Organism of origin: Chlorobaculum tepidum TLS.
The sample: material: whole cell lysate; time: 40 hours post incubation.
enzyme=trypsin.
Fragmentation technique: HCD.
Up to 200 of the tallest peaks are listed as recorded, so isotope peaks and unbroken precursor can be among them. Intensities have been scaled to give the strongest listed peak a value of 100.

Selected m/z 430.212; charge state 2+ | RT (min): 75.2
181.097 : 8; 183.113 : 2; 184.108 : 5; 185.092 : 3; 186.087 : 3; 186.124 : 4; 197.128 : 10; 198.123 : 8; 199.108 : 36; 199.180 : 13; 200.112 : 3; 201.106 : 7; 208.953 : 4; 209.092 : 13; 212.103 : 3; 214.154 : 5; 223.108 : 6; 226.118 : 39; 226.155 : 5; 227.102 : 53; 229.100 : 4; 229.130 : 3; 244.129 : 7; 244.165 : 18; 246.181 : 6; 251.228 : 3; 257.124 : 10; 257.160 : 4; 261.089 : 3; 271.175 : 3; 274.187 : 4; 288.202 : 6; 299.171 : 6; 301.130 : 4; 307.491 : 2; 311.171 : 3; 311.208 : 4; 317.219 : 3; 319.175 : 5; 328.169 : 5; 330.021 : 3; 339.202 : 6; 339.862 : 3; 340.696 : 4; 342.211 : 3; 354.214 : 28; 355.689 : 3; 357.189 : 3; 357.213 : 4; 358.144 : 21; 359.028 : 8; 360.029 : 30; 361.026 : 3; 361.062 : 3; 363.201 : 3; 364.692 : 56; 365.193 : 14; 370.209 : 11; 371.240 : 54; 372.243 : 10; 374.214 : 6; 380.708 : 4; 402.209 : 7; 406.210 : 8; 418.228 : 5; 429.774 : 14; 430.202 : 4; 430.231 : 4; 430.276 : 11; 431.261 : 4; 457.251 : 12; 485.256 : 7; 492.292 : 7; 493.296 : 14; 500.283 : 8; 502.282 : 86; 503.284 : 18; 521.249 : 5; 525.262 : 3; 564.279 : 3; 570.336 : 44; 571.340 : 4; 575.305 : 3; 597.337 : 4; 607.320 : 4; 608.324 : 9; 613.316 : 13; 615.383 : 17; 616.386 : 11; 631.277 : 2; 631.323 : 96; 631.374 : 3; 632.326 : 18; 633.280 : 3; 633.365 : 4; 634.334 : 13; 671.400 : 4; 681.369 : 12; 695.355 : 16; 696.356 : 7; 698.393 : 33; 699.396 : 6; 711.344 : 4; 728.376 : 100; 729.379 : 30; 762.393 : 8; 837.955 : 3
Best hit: MPEMPVR
Certainty: very strong
Modified residues: none
Share of listed intensity explained: 54%
Backbone bonds with an ion: 5 of 6
Protein: NADH-quinone oxidoreductase subunit A (nuoA, Q8KEC3)
Precursor neutral mass: 858.409 Da
Order taken from the database: V6-R7
Fragment matches:
internal PV 197.13
internal PE-CO 199.11
internal PE-CO M+1 200.11
a2 201.11
internal PE-H2O 209.09
internal PE 227.10
b2 229.10
y2-NH3 257.16
internal EM 261.09
y2 274.19
internal MPV 328.17
y3-NH3 354.21
y6-H2O++ 355.69
b3 358.14
y6++ 364.69
y6++ M+1 365.19
y3 371.24
y3 M+1 372.24
y4-NH3 485.26
y4 502.28
y4 M+1 503.28
y5-H2O 613.32
y5 631.32
y5 M+1 632.33
y6-NH3 711.34
y6 728.38
y6 M+1 729.38